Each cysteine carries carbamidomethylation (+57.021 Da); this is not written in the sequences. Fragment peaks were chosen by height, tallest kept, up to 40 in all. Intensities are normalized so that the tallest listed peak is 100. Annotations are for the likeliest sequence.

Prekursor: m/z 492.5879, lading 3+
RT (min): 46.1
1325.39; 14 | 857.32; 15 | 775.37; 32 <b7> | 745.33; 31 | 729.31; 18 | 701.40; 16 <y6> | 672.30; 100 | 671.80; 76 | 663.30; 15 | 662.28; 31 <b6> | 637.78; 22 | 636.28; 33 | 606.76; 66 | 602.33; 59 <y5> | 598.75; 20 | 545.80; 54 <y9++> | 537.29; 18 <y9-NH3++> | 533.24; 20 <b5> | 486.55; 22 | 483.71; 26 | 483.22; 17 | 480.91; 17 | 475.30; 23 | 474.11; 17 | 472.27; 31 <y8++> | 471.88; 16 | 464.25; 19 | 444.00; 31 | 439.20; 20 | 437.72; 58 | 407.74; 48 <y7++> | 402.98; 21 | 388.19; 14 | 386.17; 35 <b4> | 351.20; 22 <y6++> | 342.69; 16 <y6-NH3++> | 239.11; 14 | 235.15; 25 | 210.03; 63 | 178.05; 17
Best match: GDNVFEIVNEAIR (confidence 90%)
Chemical formula: C64H102N18O22 | Precursor mass error: +0.2 ppm | Explained intensity: 32% | Observed mass: 1474.742 Da | Stretches of unproven order: G1-V4, N9-R13

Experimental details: Species of origin: Staphylococcus aureus. Sample details: strain: USA300 JE2; material: cells; medium: tryptic soy agar with 100 mM MgCl2; time: 24 h growth; extract: streptavidin enrichment of probe-labelled proteins. Enzymatic digestion was performed using trypsin. Instrument: LTQ Orbitrap, CID.